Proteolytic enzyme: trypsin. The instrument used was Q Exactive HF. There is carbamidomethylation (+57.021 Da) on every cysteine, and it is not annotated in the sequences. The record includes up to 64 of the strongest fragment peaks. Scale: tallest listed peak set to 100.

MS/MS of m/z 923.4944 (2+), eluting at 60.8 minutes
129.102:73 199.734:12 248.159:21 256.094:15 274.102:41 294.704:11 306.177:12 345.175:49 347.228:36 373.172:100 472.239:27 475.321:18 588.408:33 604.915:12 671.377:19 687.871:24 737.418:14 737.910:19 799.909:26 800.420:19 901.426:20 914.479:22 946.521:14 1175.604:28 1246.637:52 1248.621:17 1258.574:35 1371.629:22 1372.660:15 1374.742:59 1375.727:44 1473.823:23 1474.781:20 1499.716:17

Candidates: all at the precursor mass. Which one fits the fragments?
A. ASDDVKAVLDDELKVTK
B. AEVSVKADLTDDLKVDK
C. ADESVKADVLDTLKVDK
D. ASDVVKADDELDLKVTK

Which one? D, ASDVVKADDELDLKVTK.

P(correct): 99%
Ion assignments:
m/z 129.102: y1-H2O+
m/z 248.159: y2+
m/z 256.094: b3-H2O+
m/z 274.102: b3+
m/z 345.175: a4+
m/z 347.228: y3+
m/z 373.172: b4+
m/z 472.239: b5+
m/z 475.321: y4+
m/z 588.408: y5+
m/z 671.377: b7+
m/z 687.871: y12++
m/z 737.418: y13++
m/z 799.909: b15++
m/z 901.426: b9+
m/z 914.479: precursor-H2O++
m/z 1175.604: y10+
m/z 1246.637: y11+
m/z 1258.574: b12+
m/z 1374.742: y12+
m/z 1473.823: y13+